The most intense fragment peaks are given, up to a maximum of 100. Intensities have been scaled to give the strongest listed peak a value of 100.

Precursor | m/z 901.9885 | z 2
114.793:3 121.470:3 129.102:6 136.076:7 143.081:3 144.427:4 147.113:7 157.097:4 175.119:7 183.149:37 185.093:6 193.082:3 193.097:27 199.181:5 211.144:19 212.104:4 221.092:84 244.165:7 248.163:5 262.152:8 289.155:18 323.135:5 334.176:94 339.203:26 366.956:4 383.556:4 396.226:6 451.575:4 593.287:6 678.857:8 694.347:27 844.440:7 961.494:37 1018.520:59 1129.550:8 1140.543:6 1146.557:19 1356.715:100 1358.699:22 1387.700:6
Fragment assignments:
imm(Y) 136.08
y1 175.12
IP-CO internal 183.15
a2 193.10
IP internal 211.14
GPG internal 212.10
b2 221.09
y2 262.15
b3 334.18
PLQ internal 339.20
PLQG internal 396.23
y5 593.29
y13 2+ 678.86
y6 694.35
y9 961.49
y10 1018.52
y11-NH3 1129.55
y11 1146.56
y13 1356.72
Candidates:
  GYIIPLQGPGLTTTESR 99%
Mods: none
Chemical formula: C80H131N21O26
Precursor mass error: +2.8 ppm
Intensity explained: 81%
Backbone bonds with an ion: 10 of 16
From protein: Lysosomal alpha-glucosidase (GAA, P10253)
Residues: 821-837
Protein's organism: Homo sapiens
Neutral mass: 1801.962 Da
Order taken from the database: G1-Y2, P5-L6, P9-L11, T13-E15

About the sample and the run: Organism: Homo sapiens. Sample conditions: material: primary macrophages; treatment: influenza A virus infection (H3N2 Udorn); time: 6 h; extract: phosphopeptide enrichment (iron affinity); method: Q Exactive positive DDA top10 HCD, 110 min gradient. Ions fragmented via HCD.